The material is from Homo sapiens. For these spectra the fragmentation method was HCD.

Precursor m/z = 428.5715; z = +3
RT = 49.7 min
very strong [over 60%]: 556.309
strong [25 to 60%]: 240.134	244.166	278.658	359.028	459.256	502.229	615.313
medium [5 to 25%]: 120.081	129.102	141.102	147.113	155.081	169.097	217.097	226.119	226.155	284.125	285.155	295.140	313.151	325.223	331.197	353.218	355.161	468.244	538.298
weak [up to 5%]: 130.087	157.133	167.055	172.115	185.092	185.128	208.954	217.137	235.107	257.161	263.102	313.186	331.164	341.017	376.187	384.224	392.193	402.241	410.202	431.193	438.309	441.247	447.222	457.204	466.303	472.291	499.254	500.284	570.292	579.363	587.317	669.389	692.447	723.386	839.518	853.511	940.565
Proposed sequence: FDPAALLPGASPK
ID confidence: near certain
Modified residues: none
Elemental formula: C60H94N14O17
Precursor error: +0.4 ppm
Bond coverage: 9 of 12
Protein match: CapZ-interacting protein (RCSD1, Q6JBY9)
Location: 95-107
Neutral mass: 1282.693 Da
Fragment annotation: y6 (556.309); y6++ (278.658); int. PAA (240.134); y2 (244.166); b5 (502.229); y5 (459.256); b6 (615.313); int. PA (169.097); int. PGAS (313.151); int. PAAL (353.218); immonium F (120.081); y6-H2O (538.298); y3 (331.197); y2-H2O (226.155); y1-H2O (129.102); int. PA-CO (141.102); int. DPAA (355.161); y1 (147.113); int. PGA (226.119); int. PG (155.081); int. DPA (284.125); y7 (669.389); b2 (263.102); a2 (235.107); int. AL (185.128); y1-NH3 (130.087); int. PGASP (410.202); y5-H2O (441.247); int. AL-CO (157.133); b4 (431.193); a6 (587.317); y4-H2O (384.224); int. SP (185.092); int. PAALL (466.303); y9 (853.511); y3-H2O (313.186)